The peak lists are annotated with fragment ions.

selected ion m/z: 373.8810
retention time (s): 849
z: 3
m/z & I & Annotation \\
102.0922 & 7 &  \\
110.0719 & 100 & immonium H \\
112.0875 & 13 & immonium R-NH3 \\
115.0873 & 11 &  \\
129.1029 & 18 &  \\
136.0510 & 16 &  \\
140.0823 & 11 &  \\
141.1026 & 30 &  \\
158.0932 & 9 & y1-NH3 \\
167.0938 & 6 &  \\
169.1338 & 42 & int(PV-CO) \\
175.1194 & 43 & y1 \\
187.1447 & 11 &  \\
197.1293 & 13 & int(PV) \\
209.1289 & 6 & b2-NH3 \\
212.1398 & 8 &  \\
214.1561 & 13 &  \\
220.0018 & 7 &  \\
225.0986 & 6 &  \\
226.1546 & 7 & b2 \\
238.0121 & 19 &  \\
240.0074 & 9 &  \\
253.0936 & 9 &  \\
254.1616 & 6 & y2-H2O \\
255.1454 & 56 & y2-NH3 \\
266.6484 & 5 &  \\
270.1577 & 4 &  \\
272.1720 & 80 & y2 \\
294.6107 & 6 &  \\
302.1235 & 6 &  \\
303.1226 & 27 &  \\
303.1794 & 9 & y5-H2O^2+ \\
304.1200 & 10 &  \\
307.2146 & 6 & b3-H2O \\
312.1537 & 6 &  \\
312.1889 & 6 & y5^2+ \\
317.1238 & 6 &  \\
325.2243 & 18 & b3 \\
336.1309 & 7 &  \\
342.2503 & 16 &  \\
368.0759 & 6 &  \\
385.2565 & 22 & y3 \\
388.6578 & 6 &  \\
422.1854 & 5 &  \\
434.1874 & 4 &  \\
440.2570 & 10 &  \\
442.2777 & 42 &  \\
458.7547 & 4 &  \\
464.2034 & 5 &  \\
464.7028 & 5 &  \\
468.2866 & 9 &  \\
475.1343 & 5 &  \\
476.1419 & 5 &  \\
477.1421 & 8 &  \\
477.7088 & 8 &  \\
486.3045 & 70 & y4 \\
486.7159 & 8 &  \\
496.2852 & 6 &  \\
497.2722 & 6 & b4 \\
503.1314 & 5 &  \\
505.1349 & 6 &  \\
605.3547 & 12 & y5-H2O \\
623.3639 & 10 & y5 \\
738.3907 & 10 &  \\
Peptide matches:
#1 KPVD[Carbamidomethyl]HTLPR: 70%

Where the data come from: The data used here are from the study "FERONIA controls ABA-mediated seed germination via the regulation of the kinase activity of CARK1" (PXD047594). The specimen is from Arabidopsis thaliana. Sample conditions: material: immunoprecipitated protein; extract: immunoprecipitation, tryptic digest. Proteolytic enzyme: trypsin. The fragmentation method was HCD, and the measurements were made on Q Exactive HF.